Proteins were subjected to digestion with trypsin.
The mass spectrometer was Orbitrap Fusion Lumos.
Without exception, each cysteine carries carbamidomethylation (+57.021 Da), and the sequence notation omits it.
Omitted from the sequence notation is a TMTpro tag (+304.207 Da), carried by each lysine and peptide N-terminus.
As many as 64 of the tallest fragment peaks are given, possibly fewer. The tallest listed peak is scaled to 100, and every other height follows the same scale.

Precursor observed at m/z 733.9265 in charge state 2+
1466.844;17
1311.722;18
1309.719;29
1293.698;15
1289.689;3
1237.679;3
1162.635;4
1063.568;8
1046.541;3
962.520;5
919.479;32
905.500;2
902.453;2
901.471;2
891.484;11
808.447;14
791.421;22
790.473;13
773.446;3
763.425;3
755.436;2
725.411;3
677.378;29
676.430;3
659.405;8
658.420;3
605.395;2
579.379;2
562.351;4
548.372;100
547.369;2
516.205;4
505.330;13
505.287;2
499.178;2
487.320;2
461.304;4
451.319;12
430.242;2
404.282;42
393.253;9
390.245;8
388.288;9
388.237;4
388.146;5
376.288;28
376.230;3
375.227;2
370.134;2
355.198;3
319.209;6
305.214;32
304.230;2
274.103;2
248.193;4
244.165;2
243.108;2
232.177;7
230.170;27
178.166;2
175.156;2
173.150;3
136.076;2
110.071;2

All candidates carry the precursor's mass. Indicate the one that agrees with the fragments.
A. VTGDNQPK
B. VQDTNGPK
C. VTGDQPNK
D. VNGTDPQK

A - VTGDNQPK. Matched ions (b and y): 13 for A, 6 for B, 9 for C and 6 for D.

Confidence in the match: confident, 99%
Annotated peaks: 451.32: y1, 548.37: y2, 676.43: y3, 790.47: y4, 905.50: y5, 962.52: y6, 1063.57: y7, 404.28: b1, 505.33: b2, 562.35: b3, 677.38: b4, 791.42: b5, 919.48: b6, 658.42: y3-H2O, 659.41: y3-NH3, 773.45: y4-NH3, 1046.54: y7-NH3, 487.32: b2-H2O, 901.47: b6-H2O, 902.45: b6-NH3, 376.29: a1, 763.43: a5, 891.48: a6, 725.41: precursor-NH3²⁺, 1466.84: precursor, 243.11: internal NQ, 274.10: internal TGD, 388.15: internal TGDN, 305.21: tag ion